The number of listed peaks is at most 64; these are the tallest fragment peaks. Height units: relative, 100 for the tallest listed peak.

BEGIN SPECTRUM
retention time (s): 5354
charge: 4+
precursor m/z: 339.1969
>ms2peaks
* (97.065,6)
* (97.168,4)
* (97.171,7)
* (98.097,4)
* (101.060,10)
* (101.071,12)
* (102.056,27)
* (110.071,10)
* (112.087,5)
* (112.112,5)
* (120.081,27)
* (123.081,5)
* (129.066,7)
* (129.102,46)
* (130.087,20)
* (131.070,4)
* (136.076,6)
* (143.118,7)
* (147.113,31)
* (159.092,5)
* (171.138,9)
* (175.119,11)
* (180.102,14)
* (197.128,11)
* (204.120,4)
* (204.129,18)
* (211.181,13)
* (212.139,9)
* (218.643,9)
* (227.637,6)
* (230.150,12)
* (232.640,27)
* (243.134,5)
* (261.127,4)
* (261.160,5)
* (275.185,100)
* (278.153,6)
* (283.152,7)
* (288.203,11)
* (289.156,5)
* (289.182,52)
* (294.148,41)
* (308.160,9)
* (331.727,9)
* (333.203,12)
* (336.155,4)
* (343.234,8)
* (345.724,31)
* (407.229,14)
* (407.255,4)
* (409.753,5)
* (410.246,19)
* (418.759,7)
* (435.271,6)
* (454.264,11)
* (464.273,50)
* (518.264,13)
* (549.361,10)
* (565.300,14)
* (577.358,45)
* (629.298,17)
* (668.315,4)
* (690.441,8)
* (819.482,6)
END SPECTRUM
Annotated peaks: 289.182 is b5++ | 464.273 is b4+ | 129.102 is y1-H2O+ | 577.358 is b5+ | 294.148 is y2+ | 345.724 is b6++ | 147.113 is y1+ | 102.056 is imm. E | 232.640 is b4++ | 130.087 is y1-NH3+ | 410.246 is b7++ | 204.129 is b3++ | 407.229 is y3+ | 518.264 is y4-NH3+ | 101.071 is imm. Q | 230.150 is y2-CH4SO+ | 549.361 is a5+ | 110.071 is imm. H | 343.234 is y3-CH4SO+ | 690.441 is b6+ | 819.482 is b7+ | 243.134 is LE internal | 112.087 is imm. R-NH3 | 204.120 is y3++ | 261.127 is IM[Oxidation] internal | 407.255 is b3+
Proposed sequence: RIHGILEQIM[Oxidation]K
How sure: 99%
PTMs: oxidation on M10; Calculated mass: 1352.7598 Da; Precursor error: -1.0 ppm; Matched intensity: 56%; Cleavages seen: 8 of 10; From protein: Secretory 24CD, isoform C (Sec24CD, M9PC99); Location: 1130-1140; Precursor neutral mass: 1352.758 Da

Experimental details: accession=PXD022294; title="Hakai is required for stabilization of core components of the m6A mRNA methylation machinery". The sample comes from Drosophila melanogaster. Sample conditions: strain: S2R+; material: cells; genotype: control knockdown (lacZ dsRNA). Peptides were generated by digestion with trypsin. Note that the data were acquired on Q Exactive Plus with HCD fragmentation.